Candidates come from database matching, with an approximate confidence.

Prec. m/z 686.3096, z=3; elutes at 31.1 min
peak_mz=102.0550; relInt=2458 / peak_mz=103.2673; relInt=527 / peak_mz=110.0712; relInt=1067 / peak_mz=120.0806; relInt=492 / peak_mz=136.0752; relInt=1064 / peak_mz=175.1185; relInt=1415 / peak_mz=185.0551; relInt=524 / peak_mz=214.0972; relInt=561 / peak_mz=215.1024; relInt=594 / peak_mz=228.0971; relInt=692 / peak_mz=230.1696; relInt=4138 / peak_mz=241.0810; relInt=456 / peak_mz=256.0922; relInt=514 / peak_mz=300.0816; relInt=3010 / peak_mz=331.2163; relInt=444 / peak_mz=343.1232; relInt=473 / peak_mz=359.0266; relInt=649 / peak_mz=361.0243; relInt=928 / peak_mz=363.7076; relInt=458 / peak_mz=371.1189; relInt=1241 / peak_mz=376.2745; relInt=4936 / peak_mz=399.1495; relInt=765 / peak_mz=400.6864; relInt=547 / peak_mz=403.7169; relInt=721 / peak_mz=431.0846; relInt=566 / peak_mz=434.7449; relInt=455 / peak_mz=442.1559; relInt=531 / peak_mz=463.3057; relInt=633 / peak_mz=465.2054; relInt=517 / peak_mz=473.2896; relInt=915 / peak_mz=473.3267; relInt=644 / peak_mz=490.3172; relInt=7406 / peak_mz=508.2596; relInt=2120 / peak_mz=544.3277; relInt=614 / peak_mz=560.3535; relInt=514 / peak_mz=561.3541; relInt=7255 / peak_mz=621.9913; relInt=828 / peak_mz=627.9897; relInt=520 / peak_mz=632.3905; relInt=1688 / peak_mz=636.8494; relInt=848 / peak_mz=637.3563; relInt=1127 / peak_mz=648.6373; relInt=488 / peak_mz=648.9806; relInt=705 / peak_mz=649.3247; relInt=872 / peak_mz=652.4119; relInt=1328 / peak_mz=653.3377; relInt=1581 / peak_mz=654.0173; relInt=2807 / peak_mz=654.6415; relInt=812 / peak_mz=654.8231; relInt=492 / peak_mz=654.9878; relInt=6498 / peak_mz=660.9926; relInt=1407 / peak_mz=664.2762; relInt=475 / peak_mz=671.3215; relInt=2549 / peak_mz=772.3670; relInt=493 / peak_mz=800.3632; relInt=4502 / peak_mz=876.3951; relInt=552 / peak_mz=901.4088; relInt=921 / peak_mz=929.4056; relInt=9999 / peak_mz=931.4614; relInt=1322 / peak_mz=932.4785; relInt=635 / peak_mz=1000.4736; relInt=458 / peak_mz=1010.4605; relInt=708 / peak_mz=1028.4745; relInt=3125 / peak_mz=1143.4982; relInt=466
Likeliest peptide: (+229.16)-YDYEEVDS(+79.97)DAANK(+229.16)
Probability: 99%
Molecular formula: C80[13C]8H132N17[15N]2O35P
Calculated monoisotopic mass: 2055.9080 Da
Precursor mass error: -0.5 ppm
Species: Danio rerio
Residues whose order the peaks leave open: Y1-D2, S8-D9
Annotation: Imm-E (102.0550), Imm-Y (136.0752), int VD (215.1024), intact tag (230.1696), y1 (376.2745), y2-NH3 (473.2896), y2 (490.3172), b2 (508.2596), y3-NH3 (544.3277), y3 (561.3541), y4 (632.3905), b3 (671.3215), a4 (772.3670), b4 (800.3632), a5 (901.4088), b5 (929.4056), y7-H3PO4 (931.4614), a6 (1000.4736), b6-H2O (1010.4605), b6 (1028.4745), b7 (1143.4982)

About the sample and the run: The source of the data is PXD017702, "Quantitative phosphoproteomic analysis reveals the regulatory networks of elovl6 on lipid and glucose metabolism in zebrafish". Organism of origin: Danio rerio. Experimental condition: material: liver; extract: IMAC phosphopeptide enrichment; tmt mix: wild type and elovl6 knockout livers. The peptides come from proteins digested with trypsin. Setup: Q Exactive Plus, HCD.